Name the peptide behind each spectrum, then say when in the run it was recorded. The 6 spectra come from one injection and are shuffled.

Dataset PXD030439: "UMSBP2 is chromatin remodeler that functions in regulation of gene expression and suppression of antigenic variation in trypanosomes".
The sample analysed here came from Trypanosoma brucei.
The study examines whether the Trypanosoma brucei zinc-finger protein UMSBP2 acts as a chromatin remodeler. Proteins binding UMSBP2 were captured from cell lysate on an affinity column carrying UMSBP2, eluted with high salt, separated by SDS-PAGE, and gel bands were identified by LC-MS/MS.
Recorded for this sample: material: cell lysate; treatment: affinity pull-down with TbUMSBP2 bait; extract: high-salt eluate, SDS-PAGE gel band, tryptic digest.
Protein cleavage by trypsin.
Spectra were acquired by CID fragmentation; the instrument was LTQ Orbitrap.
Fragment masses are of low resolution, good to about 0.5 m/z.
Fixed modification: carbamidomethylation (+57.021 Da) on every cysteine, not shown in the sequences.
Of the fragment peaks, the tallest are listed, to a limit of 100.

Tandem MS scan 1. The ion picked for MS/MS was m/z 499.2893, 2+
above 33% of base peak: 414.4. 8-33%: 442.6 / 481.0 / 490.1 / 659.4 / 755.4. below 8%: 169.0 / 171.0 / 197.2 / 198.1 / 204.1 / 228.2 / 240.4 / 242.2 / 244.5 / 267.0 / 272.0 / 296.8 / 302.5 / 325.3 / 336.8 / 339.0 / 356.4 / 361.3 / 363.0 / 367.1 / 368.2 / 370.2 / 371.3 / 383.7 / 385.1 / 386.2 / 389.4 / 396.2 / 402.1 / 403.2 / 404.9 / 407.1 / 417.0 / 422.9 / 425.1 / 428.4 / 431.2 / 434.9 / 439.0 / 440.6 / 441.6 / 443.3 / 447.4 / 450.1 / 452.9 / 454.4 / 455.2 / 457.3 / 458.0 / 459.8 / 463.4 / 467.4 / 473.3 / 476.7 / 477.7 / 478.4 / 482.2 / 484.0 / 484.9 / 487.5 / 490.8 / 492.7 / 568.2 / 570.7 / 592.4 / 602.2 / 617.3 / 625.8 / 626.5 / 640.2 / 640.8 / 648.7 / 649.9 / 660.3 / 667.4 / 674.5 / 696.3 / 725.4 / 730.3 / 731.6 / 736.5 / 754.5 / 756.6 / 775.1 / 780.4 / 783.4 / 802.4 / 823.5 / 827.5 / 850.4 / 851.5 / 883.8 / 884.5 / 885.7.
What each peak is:
396.2 → b5+
414.4 → y9++
442.6 → y10++
467.4 → b6+
490.1 → precursor-H2O++
659.4 → y7+
660.3 → y7+ isotope
667.4 → b8+
780.4 → b9+
827.5 → y9+
884.5 → y10+
885.7 → y10+ isotope
Best hit: IGPAGAEAIAK
Confidence: secure
tR = 21.9 min

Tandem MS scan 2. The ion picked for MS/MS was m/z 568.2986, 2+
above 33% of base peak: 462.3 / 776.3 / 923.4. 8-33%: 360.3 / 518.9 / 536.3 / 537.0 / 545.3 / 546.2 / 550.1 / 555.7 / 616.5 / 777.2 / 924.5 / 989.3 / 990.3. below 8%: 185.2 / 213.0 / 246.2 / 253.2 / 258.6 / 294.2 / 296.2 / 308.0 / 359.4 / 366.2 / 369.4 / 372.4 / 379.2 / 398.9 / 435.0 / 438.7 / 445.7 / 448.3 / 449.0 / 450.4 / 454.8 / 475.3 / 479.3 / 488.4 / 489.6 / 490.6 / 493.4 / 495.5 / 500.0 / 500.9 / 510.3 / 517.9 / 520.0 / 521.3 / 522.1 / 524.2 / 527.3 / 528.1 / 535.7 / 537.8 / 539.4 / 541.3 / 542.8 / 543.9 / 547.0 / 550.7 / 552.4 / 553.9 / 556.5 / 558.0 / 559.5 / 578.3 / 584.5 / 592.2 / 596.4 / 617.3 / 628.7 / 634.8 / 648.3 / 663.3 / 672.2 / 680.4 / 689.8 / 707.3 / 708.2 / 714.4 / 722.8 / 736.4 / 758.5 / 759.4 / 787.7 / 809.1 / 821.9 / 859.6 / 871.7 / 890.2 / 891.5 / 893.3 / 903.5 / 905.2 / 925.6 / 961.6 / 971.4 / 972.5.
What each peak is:
185.2 → a2+
246.2 → y2+
360.3 → b3+
462.3 → y8++
488.4 → y4+
518.9 → y9++
527.3 → y5-H2O+
545.3 → y5+
546.2 → y5+ isotope
616.5 → y6+
617.3 → y6+ isotope
648.3 → b6+
776.3 → y7+
890.2 → b8+
923.4 → y8+
924.5 → y8+ isotope
971.4 → b9-H2O+
972.5 → b9-H2O+ isotope
989.3 → b9+
990.3 → b9+ isotope
Best hit: VLM[+15.9949]CAGELVK
Confidence: secure
tR = 24.3 min

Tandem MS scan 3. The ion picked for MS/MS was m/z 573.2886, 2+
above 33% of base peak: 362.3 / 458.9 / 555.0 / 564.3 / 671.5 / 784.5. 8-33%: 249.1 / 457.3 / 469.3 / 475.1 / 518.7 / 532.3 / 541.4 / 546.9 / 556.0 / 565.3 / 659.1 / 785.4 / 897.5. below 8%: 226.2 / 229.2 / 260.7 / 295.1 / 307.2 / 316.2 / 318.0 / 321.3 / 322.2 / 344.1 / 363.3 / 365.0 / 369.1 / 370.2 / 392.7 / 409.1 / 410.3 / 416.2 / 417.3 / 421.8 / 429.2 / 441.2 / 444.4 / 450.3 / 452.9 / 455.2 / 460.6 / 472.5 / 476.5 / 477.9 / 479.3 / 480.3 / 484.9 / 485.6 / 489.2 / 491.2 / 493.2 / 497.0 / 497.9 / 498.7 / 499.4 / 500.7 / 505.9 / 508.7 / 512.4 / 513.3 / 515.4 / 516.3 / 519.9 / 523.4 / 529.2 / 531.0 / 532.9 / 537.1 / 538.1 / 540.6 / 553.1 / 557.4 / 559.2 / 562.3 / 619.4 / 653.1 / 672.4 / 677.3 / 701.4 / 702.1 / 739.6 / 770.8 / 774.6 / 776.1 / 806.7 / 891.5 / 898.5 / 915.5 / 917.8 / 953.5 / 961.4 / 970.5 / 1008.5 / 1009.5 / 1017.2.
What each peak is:
249.1 → b2+
322.2 → y2+
344.1 → b3-H2O+
362.3 → b3+
363.3 → b3+ isotope
457.3 → b4-H2O+
469.3 → y3+
562.3 → b5+
564.3 → precursor-H2O++
671.5 → y5+
672.4 → y5+ isotope
677.3 → b6+
784.5 → y6+
785.4 → y6+ isotope
897.5 → y7+
898.5 → y7+ isotope
953.5 → b8-H2O+
Best hit: M[+15.9949]TILSDFFR
Confidence: secure
tR = 39.6 min

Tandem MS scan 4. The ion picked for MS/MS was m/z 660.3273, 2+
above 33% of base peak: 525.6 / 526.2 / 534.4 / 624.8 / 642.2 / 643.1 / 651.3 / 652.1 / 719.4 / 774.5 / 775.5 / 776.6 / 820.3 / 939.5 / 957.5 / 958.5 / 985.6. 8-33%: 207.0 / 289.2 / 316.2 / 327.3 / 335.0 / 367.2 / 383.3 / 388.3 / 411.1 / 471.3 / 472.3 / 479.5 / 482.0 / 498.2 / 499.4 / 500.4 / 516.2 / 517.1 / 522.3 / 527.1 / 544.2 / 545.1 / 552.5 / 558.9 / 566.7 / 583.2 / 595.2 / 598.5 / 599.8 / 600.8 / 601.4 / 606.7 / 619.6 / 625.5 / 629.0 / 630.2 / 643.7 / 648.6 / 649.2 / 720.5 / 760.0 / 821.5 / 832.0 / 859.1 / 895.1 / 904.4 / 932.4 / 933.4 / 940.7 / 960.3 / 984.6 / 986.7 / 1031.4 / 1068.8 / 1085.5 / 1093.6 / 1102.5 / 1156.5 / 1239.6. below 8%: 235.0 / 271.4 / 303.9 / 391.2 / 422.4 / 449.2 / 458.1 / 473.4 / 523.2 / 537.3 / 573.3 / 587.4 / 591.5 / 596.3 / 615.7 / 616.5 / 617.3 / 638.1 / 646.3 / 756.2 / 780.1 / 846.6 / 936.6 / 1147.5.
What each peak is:
207.0 → a2+
235.0 → b2+
289.2 → y3+
335.0 → a3+
388.3 → y4+
479.5 → y9++
517.1 → y5+
573.3 → a5+
583.2 → b5-H2O+
587.4 → b11++
601.4 → b5+
615.7 → y11-H2O++
624.8 → y11++
651.3 → precursor-H2O++
719.4 → y7+
720.5 → y7+ isotope
820.3 → y8+
821.5 → y8+ isotope
932.4 → b8+
957.5 → y9+
958.5 → y9+ isotope
1031.4 → b9+
1085.5 → y10+
1102.5 → b10+
1156.5 → b11-NH3+
Best hit: AYQHTAMEVAAK
Confidence: secure
tR = 18.7 min

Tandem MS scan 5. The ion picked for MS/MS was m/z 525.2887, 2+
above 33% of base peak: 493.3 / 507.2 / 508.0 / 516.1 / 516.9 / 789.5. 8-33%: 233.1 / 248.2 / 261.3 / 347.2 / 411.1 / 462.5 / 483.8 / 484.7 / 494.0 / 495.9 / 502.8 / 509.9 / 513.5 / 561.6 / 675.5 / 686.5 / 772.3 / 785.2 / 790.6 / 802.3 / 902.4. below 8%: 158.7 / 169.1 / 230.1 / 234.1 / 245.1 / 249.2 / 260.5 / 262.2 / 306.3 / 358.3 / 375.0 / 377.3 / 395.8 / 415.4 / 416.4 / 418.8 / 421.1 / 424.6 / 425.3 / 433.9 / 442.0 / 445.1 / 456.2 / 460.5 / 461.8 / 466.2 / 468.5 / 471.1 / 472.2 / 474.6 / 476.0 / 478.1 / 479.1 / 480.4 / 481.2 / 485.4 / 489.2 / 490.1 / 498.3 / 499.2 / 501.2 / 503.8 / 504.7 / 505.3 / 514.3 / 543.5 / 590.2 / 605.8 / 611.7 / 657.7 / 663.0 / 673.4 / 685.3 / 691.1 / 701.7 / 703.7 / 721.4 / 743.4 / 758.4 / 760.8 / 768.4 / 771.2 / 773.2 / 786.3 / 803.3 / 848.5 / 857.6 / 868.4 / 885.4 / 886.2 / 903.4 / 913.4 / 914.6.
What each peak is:
233.1 → a2+
248.2 → y2+
261.3 → b2+
347.2 → y3+ or a3+
489.2 → b4+
516.1 → precursor-H2O++
561.6 → y5+
675.5 → y6+
685.3 → b6-H2O+
789.5 → y7+
790.6 → y7+ isotope
Best hit: M[+15.9949]LNNTLVTK
Confidence: secure
tR = 20.9 min

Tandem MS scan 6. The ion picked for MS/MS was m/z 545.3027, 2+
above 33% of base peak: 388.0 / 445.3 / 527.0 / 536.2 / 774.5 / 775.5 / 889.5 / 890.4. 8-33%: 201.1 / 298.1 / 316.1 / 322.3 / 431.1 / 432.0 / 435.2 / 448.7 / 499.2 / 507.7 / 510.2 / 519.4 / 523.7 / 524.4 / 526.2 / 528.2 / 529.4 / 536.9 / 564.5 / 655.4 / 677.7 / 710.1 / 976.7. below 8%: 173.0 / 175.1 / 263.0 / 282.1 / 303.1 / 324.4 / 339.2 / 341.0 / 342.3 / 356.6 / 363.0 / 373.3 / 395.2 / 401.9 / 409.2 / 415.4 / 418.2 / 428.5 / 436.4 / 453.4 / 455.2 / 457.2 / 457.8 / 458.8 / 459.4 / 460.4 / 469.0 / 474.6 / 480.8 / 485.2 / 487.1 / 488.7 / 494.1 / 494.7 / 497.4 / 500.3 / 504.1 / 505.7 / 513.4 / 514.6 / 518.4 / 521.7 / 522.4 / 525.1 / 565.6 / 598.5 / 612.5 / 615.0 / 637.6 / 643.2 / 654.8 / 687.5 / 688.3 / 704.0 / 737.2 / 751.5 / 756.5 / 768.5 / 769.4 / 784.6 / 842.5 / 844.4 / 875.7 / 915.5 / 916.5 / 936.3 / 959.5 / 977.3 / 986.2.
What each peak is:
175.1 → y1+
201.1 → b2+
298.1 → b3-H2O+
316.1 → b3+
322.3 → y2+
388.0 → y6++
395.2 → b4-H2O+
435.2 → y3+
445.3 → y7++
526.2 → b5+
536.2 → precursor-H2O++
564.5 → y4+
565.6 → y4+ isotope
655.4 → b6+
677.7 → y5+
756.5 → y6-H2O+
768.5 → b7+
774.5 → y6+
775.5 → y6+ isotope
889.5 → y7+
890.4 → y7+ isotope
915.5 → b8+
976.7 → y8+
Best hit: LSDPIELFR
Confidence: secure
tR = 36.7 min